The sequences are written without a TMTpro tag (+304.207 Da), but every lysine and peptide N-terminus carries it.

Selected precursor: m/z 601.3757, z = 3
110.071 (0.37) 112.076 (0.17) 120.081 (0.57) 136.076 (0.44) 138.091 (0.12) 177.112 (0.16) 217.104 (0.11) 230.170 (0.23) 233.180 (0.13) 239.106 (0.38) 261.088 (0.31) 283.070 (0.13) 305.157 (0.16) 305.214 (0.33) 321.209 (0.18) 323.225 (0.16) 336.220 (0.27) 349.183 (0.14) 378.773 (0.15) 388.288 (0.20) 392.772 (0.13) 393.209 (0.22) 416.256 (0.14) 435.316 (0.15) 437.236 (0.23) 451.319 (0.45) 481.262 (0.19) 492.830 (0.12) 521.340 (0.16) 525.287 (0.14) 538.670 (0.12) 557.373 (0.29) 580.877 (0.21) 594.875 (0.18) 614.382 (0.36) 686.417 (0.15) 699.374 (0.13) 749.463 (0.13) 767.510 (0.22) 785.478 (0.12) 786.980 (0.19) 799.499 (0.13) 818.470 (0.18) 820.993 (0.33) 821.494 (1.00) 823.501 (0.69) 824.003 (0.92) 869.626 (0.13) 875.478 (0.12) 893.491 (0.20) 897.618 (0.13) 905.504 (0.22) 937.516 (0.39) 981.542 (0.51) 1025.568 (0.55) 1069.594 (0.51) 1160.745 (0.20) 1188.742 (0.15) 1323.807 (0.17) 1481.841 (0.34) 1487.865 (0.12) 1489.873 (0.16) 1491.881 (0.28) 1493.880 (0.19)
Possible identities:
  RLPLISGFYK: 0.99
Formula: C74[13C]14H142N16[15N]4O19
Calculated monoisotopic mass: 1801.1111 Da
Precursor error: -3.2 ppm
Matched intensity: 27%
Bonds covered: 6 of 9
Protein: DNA-dependent protein kinase catalytic subunit (PRKDC, P78527)
Protein's organism: Homo sapiens
Precursor neutral mass: 1801.105 Da
Peptide ends: one end was not made by the enzyme
Order not fixed by the main ion series: R1-L4
Interpreted peaks: 120.081 is imm F, 451.319 is y_1, 136.076 is imm Y, 614.382 is y_2, 305.214 is whole tag, 557.373 is b_2-NH3, 767.510 is b_4-NH3, 905.504 is y_5, 1160.745 is a_8, 818.470 is y_4, 594.875 is b_8(2+), 1323.807 is y_9-H2O, 521.340 is b_7(2+), 1188.742 is b_8, 869.626 is a_5, 897.618 is b_5, 392.772 is b_4(2+), 492.830 is b_6(2+)

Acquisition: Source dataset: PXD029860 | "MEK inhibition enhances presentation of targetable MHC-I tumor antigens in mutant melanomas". Sample source (organism): Homo sapiens. MHC-I peptide immunoprecipitation from melanoma cell lines treated with MEK inhibitors (binimetinib or trametinib), multiplexed quantitative LC-MS/MS on Orbitrap Q Exactive HF-X or Orbitrap Exploris 480. The sample: strain: IPC-298; material: melanoma cells. Peptides were produced with trypsin as the protease. The mass spectrometer used was Orbitrap Exploris 480, with HCD as the fragmentation method.